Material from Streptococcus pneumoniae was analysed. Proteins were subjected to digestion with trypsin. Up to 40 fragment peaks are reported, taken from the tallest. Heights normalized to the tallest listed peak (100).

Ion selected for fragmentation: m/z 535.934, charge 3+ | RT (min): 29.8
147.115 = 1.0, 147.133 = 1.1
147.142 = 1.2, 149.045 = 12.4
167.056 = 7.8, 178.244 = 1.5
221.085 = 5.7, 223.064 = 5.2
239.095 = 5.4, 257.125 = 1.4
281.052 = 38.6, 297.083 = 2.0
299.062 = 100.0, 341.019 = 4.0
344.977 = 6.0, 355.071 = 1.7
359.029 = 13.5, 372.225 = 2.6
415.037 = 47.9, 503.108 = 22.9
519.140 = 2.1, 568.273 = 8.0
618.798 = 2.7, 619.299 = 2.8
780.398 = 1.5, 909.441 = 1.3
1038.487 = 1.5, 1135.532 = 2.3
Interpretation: AGQLTPEEAEAHPQK
Match probability: 90%
Modifications: none | Cleavages seen: 8 of 14 | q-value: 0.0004 | Stretches of unproven order: A1-Q3, A9-H12, P13-Q14
Annotation:
- y1, 147.12
- y3, 372.23
- y7, 780.40
- y8, 909.44
- y9, 1038.49
- y10, 1135.53
- y10++, 568.27
- y11++, 618.80
- b3, 257.13
- y11++ iso1, 619.30